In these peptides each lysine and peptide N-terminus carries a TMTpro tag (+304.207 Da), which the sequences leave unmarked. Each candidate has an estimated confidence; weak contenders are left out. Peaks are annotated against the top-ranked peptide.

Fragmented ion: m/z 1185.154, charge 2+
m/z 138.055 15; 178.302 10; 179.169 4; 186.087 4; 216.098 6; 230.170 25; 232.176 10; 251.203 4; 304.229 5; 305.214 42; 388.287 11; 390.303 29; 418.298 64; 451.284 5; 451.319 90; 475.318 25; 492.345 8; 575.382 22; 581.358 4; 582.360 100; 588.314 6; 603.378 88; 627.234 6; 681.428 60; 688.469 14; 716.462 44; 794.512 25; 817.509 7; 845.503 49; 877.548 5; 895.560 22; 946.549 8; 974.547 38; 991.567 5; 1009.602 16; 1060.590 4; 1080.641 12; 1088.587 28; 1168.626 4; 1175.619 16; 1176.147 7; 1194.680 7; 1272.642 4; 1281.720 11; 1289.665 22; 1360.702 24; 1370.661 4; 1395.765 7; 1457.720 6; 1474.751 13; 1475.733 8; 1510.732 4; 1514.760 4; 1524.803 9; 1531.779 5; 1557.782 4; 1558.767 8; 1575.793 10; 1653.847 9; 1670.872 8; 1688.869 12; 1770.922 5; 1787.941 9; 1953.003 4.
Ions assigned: 582.360 y2, 451.319 y1, 603.378 b3, 418.298 b1, 681.428 y3, 845.503 b5, 716.462 b4, 305.214 cleaved tag, 974.547 b6, 390.303 a1, 1088.587 b7, 475.318 b2, 794.512 y4, 1360.702 b10, 575.382 a3, 1289.665 b9, 895.560 y5, 1175.619 b8, 1009.602 y6, 688.469 a4, 1474.751 b11, 1688.869 b13, 1080.641 y7, 1281.720 y9, 1575.793 b12, 1653.847 y12, 1787.941 b14, 1524.803 y11, 1670.872 b13-H2O, 1558.767 b12-NH3, 946.549 a6, 1194.680 y8, 1176.147 precursor-H2O 2+, 1395.765 y10, 817.509 a5, 1457.720 b11-NH3, 216.098 internal NT, 1770.922 b14-NH3, 877.548 y5-H2O, 186.087 internal GQ, 1557.782 b12-H2O, 1272.642 b9-NH3, 1060.590 a7
Leading candidate: LGQIEENSNANTLVMK
How sure: 99%
Mods: only the fixed ones | Molecular formula: C89[13C]14H175N23[15N]4O33S | Bonds covered: 15 of 15 | Measured neutral mass: 2368.293 Da | Termini: one end was not made by the enzyme | Order taken from the database: none

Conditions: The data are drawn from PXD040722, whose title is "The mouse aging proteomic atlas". Species: Mus musculus. Conditions of this sample: strain: C57BL/6J; genotype: wild type; mixed in run: ages 6, 15, 24 and 30 months. Proteolytic enzyme: trypsin. The experiment used Orbitrap Fusion Lumos as its mass spectrometer.